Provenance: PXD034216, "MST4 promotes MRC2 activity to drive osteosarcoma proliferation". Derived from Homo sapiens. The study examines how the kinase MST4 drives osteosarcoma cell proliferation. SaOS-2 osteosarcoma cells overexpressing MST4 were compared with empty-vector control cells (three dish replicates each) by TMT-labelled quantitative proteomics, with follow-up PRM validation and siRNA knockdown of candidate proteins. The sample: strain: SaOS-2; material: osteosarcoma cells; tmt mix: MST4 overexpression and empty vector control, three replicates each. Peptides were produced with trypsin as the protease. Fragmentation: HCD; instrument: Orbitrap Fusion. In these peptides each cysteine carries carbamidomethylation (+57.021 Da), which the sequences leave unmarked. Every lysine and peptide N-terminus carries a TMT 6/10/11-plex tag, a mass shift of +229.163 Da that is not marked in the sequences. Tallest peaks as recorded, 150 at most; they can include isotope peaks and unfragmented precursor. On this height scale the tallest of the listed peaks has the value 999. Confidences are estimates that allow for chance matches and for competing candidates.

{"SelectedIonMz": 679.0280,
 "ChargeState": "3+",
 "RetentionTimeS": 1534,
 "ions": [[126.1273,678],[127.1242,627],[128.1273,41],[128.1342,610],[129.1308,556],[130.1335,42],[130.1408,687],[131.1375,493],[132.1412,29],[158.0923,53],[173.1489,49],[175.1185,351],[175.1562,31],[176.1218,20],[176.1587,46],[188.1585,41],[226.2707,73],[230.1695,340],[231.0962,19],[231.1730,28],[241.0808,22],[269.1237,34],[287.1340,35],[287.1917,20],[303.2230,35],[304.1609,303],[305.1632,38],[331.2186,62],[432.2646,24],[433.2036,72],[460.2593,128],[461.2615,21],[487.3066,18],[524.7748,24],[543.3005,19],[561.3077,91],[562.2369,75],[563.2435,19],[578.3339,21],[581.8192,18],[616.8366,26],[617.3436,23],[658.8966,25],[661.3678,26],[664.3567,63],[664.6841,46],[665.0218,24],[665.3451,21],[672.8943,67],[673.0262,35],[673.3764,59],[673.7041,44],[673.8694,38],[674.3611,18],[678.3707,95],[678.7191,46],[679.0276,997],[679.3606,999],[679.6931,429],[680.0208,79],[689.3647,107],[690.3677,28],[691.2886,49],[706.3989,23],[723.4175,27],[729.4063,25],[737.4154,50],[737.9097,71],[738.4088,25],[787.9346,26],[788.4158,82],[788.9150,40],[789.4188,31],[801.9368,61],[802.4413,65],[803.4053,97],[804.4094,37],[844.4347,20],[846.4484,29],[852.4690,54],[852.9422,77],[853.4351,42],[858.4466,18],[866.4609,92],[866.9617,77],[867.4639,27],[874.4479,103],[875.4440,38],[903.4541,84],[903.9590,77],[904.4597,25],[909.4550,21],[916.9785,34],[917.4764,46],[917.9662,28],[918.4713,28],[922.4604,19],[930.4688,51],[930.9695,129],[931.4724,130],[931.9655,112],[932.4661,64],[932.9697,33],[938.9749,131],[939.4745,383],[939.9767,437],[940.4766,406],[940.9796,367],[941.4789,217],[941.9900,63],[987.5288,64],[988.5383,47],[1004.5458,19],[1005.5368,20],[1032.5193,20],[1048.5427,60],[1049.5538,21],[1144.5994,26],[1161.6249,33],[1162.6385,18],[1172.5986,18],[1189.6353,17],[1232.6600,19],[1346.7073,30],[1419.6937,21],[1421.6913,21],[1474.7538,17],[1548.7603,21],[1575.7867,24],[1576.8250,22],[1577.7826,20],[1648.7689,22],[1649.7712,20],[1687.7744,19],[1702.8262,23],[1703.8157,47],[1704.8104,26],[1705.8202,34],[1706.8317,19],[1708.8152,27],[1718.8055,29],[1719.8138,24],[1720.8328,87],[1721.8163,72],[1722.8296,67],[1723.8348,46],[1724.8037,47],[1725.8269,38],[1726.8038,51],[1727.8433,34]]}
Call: TETQNALKEEEER 0.99
PTMs: only the fixed ones; Molecular formula: C79[13C]8H145N21[15N]2O32; Calculated mass: 2034.0635 Da; Precursor error: -0.7 ppm; Bond coverage: 12 of 12; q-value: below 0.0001; Species: Homo sapiens; Residues the ladder does not order: none
Matched peaks: 175.1185 (y1); 304.1609 (y2); 433.2036 (y3); 562.2369 (y4); 691.2886 (y5); 1048.5427 (y6); 524.7748 (y6^2); 1161.6249 (y7); 1232.6600 (y8); 616.8366 (y8^2); 1346.7073 (y9); 1474.7538 (y10); 788.4158 (y11^2); 852.9422 (y12^2); 331.2186 (b1); 460.2593 (b2); 561.3077 (b3); 689.3647 (b4); 803.4053 (b5); 874.4479 (b6); 987.5288 (b7); 672.8943 (b8^2); 737.4154 (b9^2); 801.9368 (b10^2); 866.4609 (b11^2); 930.9695 (b12^2); 158.0923 (y1-NH3); 287.1340 (y2-NH3); 1144.5994 (y7-NH3); 665.3451 (y9-NH3^2); 543.3005 (b3-H2O); 922.4604 (b12-NH3^2); 303.2230 (a1); 432.2646 (a2); 661.3678 (a4); 846.4484 (a6); 673.0262 (p-H2O^3); 679.0276 (p^3); 231.0962 (internal-ET); 487.3066 (internal-KE); 230.1695 (intact tag); 126.1273 (reporter); 127.1242 (reporter); 128.1273 (reporter); 128.1342 (reporter); 129.1308 (reporter); 130.1335 (reporter); 130.1408 (reporter); 131.1375 (reporter); 132.1412 (reporter 13C); 176.1218 (y1 13C); 231.1730 (intact tag 13C); 305.1632 (y2 13C); 461.2615 (b2 13C); 563.2435 (y4 13C); 617.3436 (y8^2 13C); 679.3606 (p^3 13C); 679.6931 (p^3 13C2); 690.3677 (b4 13C); 788.9150 (y11^2 13C); 789.4188 (y11^2 13C2); 802.4413 (b10^2 13C); 804.4094 (b5 13C); 866.9617 (b11^2 13C); 867.4639 (b11^2 13C2); 875.4440 (b6 13C); 931.4724 (b12^2 13C); 988.5383 (b7 13C); 1049.5538 (y6 13C)